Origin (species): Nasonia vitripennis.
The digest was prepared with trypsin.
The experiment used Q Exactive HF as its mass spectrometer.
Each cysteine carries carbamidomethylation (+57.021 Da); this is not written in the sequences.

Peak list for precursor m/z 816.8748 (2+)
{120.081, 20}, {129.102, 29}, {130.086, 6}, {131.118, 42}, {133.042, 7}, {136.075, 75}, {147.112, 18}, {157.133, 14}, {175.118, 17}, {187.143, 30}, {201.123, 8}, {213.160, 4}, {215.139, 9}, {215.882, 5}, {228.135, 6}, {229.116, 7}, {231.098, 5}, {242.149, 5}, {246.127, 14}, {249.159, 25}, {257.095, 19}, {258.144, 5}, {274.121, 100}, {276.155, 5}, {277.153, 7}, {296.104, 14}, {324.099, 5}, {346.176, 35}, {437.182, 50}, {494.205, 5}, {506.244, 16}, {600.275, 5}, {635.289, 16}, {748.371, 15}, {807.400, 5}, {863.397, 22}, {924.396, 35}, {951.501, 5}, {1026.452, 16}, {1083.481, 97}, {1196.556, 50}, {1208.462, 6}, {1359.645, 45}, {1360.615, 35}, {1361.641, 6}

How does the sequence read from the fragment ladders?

Charge 2+ and m/z 816.8748 put the neutral mass of the precursor at 1631.735 Da.

y series read C-terminus first; origin at water plus a proton (19.018):
y1 147.112: +128.094 = K
y2 276.155: +129.043 = E
y4 506.244: +230.089 = perhaps E + T, or M + V (order unknown)
y5 635.289: +129.045 = E
y6 748.371: +113.082 = L/I
y7 863.397: +115.026 = D
y8 1026.452: +163.055 = Y
y9 1083.481: +57.029 = G
y10 1196.556: +113.075 = L/I
What remains between the final y ion and the whole peptide (MH+)? 436.19 = an unassigned stretch

b series from the N-terminal end, starting value H+ (1.007):
b2 274.121: +273.114 = perhaps C(+57.02) + L/I, or S + W (order unknown)
b3 437.182: +163.061 = Y

That gives (273.114 Da)YLGYDLE(230.089 Da)EK; these steps do not settle the rest. Mass does not tell L from I, so L stands for either.

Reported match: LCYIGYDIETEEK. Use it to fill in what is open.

LC[+57.0215] weighs 273.115, for the gap of 273.114.
TE weighs 230.090, for the gap of 230.089.
Its calculated mass is 1631.739 Da, and the precursor gives 1631.735.

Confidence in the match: firm, 99%
Fragment annotation:
147.11,y1+
276.16,y2+
506.24,y4+
635.29,y5+
748.37,y6+
863.40,y7+
1026.45,y8+
1083.48,y9+
1196.56,y10+
274.12,b2+
437.18,b3+
129.10,y1-H2O+
130.09,y1-NH3+
258.14,y2-H2O+
246.13,a2+
201.12,internal DI-CO
229.12,internal DI
231.10,internal ET
249.16,internal YI-CO
277.15,internal YI
296.10,internal CY-CO
324.10,internal CY
494.21,internal CYIG
133.04,imm C(cam)
136.08,imm Y